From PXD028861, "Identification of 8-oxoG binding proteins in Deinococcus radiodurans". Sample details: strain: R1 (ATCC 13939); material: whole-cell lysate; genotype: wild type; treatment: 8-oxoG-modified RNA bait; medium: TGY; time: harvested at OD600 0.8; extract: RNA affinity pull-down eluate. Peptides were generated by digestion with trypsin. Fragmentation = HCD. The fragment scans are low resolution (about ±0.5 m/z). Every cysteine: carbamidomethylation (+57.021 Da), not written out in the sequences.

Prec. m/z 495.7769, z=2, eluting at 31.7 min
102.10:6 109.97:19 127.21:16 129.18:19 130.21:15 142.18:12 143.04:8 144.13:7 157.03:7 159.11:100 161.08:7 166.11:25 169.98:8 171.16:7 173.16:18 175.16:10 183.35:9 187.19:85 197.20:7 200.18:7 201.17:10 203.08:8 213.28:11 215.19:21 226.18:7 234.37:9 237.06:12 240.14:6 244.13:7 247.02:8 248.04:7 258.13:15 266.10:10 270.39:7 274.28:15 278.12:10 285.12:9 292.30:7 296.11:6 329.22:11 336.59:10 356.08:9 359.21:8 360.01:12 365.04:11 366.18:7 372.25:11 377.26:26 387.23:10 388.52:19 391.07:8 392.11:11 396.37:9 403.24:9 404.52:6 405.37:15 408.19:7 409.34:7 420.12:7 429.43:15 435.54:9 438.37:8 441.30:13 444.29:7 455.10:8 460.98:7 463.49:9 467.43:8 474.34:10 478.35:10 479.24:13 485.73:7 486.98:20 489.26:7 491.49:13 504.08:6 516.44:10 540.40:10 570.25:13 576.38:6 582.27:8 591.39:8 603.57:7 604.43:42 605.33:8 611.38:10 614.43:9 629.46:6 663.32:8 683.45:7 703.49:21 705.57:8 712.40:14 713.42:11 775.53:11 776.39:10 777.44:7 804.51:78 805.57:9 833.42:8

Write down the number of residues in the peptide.
9 residues long.

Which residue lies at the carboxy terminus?
K = lysine.

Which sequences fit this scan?
SVTVLNTEK - 99%

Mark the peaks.
  159.11 a2
  187.19 b2
  804.51 y7
  604.43 y5
  377.26 y3
  703.49 y6
  486.98 p-H2O 2+
  129.18 y1-H2O
  387.23 b4
  614.43 b6
  805.57 y7 M+1
  605.33 y5 M+1